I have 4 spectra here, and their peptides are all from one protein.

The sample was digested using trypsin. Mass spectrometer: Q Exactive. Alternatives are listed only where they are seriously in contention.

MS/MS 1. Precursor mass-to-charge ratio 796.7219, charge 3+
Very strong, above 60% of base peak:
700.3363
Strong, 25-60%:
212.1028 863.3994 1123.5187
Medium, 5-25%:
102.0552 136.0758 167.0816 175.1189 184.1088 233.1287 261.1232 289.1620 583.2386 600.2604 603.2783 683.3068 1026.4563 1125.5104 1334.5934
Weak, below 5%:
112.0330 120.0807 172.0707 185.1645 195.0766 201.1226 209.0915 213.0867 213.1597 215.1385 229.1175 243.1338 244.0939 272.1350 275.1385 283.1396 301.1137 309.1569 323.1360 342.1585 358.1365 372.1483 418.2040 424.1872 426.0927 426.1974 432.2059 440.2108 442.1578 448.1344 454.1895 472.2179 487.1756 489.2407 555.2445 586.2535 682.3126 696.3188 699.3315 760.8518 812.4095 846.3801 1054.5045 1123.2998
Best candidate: IDAGNELVLEPNPYYPNAENR
Conf.: 99%
Labelled peaks: y6 (700.3363); y9 (1123.5187); y7 (863.3994); PN internal (212.1028); PY-CO internal (233.1287); PY internal (261.1232); y8 (1026.4563); immonium Y (136.0758); y2 (289.1620); PN-CO internal (184.1088); y11 (1334.5934); y5 (603.2783); b6 (600.2604); y6-NH3 (683.3068); b6-NH3 (583.2386); immonium E (102.0552); y1 (175.1189); b2 (229.1175); PYY internal (424.1872); b8 (812.4095); PNA internal (283.1396); b5-NH3 (454.1895); y4-NH3 (472.2179); b7-NH3 (696.3188); y5-NH3 (586.2535); AGNE internal (372.1483); y7-NH3 (846.3801); GN internal (172.0707); EL internal (243.1338); LV-CO internal (185.1645); GNE internal (301.1137); LV internal (213.1597); NE internal (244.0939); y4 (489.2407); y3 (418.2040); EL-CO internal (215.1385); y6-NH3^2+ (342.1585); y2-NH3 (272.1350); y7^2+ (432.2059); PNP internal (309.1569); DAGN internal (358.1365); a2 (201.1226)

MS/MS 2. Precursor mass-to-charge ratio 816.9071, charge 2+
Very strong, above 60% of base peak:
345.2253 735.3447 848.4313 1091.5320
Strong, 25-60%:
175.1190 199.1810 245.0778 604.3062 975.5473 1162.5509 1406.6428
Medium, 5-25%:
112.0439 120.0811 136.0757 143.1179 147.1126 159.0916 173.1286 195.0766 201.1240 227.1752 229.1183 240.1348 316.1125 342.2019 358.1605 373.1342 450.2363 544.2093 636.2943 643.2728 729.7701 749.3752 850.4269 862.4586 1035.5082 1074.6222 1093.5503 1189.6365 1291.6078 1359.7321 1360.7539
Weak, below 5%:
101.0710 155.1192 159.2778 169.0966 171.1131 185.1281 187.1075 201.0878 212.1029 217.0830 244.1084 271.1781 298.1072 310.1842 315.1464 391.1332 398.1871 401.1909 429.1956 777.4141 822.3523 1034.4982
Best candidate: ILDEAGWIMGSDGIR
Conf.: 99%
Labelled peaks: y3 (345.2253); y10 (1091.5320); y7 (735.3447); y8 (848.4313); a2 (199.1810); y13 (1406.6428); y11 (1162.5509); y6 (604.3062); y1 (175.1190); DE internal (245.0778); b3 (342.2019); DEA internal (316.1125); b2 (227.1752); LDE internal (358.1605); LD internal (229.1183); y12 (1291.6078); immonium W (159.0916); LD-CO internal (201.1240); GI-CO internal (143.1179); DEAG internal (373.1342); y9 (1034.4982); GW internal (244.1084); AGW internal (315.1464); GI internal (171.1131); LDEA internal (429.1956); EA internal (201.0878); DE-CO internal (217.0830); y2-NH3 (271.1781)

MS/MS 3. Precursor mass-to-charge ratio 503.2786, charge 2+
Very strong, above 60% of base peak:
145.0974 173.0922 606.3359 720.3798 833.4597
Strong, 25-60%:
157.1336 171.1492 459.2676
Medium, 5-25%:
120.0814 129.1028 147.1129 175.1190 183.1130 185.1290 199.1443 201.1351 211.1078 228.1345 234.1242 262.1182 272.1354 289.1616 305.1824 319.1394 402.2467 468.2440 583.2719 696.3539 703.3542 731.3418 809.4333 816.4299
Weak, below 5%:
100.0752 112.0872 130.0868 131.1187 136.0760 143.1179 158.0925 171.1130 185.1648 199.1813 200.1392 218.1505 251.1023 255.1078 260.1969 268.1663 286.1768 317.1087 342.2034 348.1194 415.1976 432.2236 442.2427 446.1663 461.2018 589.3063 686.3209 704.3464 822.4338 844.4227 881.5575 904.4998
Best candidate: TALNFGLNR
Conf.: 99%
Labelled peaks: a2 (145.0974); y6 (720.3798); y5 (606.3359); y7 (833.4597); b2 (173.0922); y4 (459.2676); AL-CO internal (157.1336); y6-NH3 (703.3542); y1 (175.1190); LN internal (228.1345); y2-NH3 (272.1354); immonium F (120.0814); NF internal (262.1182); y2 (289.1616); NFG internal (319.1394); y7-NH3 (816.4299); y3 (402.2467); NF-CO internal (234.1242); AL internal (185.1290); LN-CO internal (200.1392); y1-NH3 (158.0925); y5-NH3 (589.3063); immonium R-NH3 (112.0872); b3-H2O (268.1663); b3 (286.1768); y4-NH3 (442.2427); GL-CO internal (143.1179); LNFG internal (432.2236); y8 (904.4998); GL internal (171.1130)

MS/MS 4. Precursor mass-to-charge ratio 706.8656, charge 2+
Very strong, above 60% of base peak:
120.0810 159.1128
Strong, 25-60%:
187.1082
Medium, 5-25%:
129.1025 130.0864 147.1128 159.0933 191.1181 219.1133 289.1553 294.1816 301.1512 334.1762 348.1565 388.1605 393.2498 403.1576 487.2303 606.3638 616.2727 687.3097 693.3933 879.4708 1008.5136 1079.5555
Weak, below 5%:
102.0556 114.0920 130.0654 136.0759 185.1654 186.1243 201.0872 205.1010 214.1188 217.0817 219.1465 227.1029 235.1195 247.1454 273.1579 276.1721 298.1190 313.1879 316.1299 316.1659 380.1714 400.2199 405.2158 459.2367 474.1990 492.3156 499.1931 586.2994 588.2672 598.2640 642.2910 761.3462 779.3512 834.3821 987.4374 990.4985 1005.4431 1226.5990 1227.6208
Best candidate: SVFAEWSNVVFK
Conf.: 99%
Labelled peaks: immonium F (120.0810); a2 (159.1128); b2 (187.1082); FA-CO internal (191.1181); y7 (879.4708); FA internal (219.1133); y2 (294.1816); y8 (1008.5136); y6 (693.3933); b3 (334.1762); y9 (1079.5555); y3 (393.2498); SNV internal (301.1512); y1 (147.1128); immonium W (159.0933); WSNV internal (487.2303); FAE internal (348.1565); y1-H2O (129.1025); WSN internal (388.1605); y5 (606.3638); y1-NH3 (130.0864); y4 (492.3156); SNVV internal (400.2199); b4 (405.2158); AE internal (201.0872); b3-H2O (316.1659); NV-CO internal (186.1243); EW-H2O internal (298.1190); immonium E (102.0556); y8-H2O (990.4985); NV internal (214.1188); y2-H2O (276.1721); VF internal (247.1454); AEWS internal (474.1990); EW internal (316.1299); NVV internal (313.1879)

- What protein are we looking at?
  Oligopeptide-binding protein oppA (TPE_2006, S5ZVY6, Treponema pedis).

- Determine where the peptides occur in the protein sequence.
  SVFAEWSNVVFK (154-165), IDAGNELVLEPNPYYPNAENR (183-203), TALNFGLNR (274-282), ILDEAGWIMGSDGIR (321-335).

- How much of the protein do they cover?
  A total of 57 of 497 residues (11%).